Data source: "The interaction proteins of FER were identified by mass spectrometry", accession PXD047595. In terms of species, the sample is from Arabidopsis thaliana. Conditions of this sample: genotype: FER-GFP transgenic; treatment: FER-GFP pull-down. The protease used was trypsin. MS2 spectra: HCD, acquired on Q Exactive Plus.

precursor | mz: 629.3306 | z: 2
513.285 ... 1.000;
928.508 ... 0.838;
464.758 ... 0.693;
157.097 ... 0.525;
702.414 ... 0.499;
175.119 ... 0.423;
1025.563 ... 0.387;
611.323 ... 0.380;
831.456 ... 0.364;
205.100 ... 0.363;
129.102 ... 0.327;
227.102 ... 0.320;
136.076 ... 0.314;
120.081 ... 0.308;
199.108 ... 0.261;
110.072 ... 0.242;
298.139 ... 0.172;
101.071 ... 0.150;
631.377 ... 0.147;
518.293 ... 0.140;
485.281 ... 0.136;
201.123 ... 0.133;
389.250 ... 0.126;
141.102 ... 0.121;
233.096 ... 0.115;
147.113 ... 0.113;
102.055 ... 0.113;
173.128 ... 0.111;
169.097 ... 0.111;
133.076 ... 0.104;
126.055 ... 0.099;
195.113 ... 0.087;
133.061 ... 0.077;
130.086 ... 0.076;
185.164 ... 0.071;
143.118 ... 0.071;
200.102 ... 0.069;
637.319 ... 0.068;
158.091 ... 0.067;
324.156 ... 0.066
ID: TMPPEALEITR
Conf.: 99%
Formula: C54H92N14O18S
Bond coverage: 8 of 10
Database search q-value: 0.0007
Order not shown by the fragments: T1-M2, I9-T10
Peak identities:
513.285 ... 1.000 y9++;
928.508 ... 0.838 y8+;
464.758 ... 0.693 y8++;
157.097 ... 0.525 unknown;
702.414 ... 0.499 y6+;
175.119 ... 0.423 y1+;
1025.563 ... 0.387 y9+;
611.323 ... 0.380 unknown;
831.456 ... 0.364 y7+;
205.100 ... 0.363 a2+;
129.102 ... 0.327 unknown;
227.102 ... 0.320 internal PE;
136.076 ... 0.314 unknown;
120.081 ... 0.308 unknown;
199.108 ... 0.261 internal PE-CO;
110.072 ... 0.242 unknown;
298.139 ... 0.172 internal PEA;
101.071 ... 0.150 unknown;
631.377 ... 0.147 y5+;
518.293 ... 0.140 y4+;
485.281 ... 0.136 unknown;
201.123 ... 0.133 unknown;
389.250 ... 0.126 y3+;
141.102 ... 0.121 unknown;
233.096 ... 0.115 b2+;
147.113 ... 0.113 unknown;
102.055 ... 0.113 Imm-E;
173.128 ... 0.111 unknown;
169.097 ... 0.111 unknown;
133.076 ... 0.104 unknown;
126.055 ... 0.099 unknown;
195.113 ... 0.087 internal PP;
133.061 ... 0.077 unknown;
130.086 ... 0.076 unknown;
185.164 ... 0.071 unknown;
143.118 ... 0.071 unknown;
200.102 ... 0.069 unknown;
637.319 ... 0.068 internal PPEALE;
158.091 ... 0.067 y1-NH3+;
324.156 ... 0.066 internal PPE